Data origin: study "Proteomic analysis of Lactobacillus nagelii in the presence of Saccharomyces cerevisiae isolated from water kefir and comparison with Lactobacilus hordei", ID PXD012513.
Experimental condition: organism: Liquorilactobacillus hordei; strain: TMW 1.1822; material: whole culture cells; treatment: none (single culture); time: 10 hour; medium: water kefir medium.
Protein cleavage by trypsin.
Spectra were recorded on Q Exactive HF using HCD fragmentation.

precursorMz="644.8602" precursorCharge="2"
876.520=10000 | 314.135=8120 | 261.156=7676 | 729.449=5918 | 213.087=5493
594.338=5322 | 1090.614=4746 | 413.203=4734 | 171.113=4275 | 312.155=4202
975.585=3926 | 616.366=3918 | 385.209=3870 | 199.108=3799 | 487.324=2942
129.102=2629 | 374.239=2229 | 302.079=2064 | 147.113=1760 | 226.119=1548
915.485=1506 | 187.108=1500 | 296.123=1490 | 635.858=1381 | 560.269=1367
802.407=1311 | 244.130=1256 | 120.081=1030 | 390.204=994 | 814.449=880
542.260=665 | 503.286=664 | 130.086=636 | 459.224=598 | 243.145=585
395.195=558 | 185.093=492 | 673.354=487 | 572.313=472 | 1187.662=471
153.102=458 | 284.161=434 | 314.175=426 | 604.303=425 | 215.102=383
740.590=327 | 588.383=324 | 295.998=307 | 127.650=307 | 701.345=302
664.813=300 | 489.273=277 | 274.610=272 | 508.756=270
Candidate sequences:
- TPDVFLELINK	0.99
Formula: C60H97N13O18
Monoisotopic mass: 1287.7075 Da
Intensity explained: 92%
Bond coverage: 10 of 10
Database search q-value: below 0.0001
Protein's organism: Liquorilactobacillus hordei
Measured neutral mass: 1287.706 Da
Order not shown by the fragments: none
Annotated peaks: 876.52 is y(7) | 314.14 is b(3) | 261.16 is y(2) | 729.45 is y(6) | 213.09 is int PD | 594.34 is y(10) 2+ | 1090.61 is y(9) | 413.20 is b(4) | 171.11 is a(2) | 312.16 is int PDV | 975.59 is y(8) | 616.37 is y(5) | 385.21 is a(4) | 199.11 is b(2) | 487.32 is y(4) | 129.10 is y(1)-H2O | 374.24 is y(3) | 147.11 is y(1) | 915.49 is b(8) | 187.11 is int DV-CO | 296.12 is b(3)-H2O | 635.86 is prec-H2O 2+ | 560.27 is b(5) | 802.41 is b(7) | 244.13 is y(2)-NH3 | 120.08 is imm(F) | 390.20 is int FLE | 542.26 is b(5)-H2O | 503.29 is int FLEL | 130.09 is y(1)-NH3 | 459.22 is int PDVF | 243.15 is y(2)-H2O | 395.20 is b(4)-H2O | 185.09 is int PD-CO | 673.35 is b(6) | 1187.66 is y(10) | 215.10 is int DV | 701.35 is int PDVFLE | 489.27 is int VFLE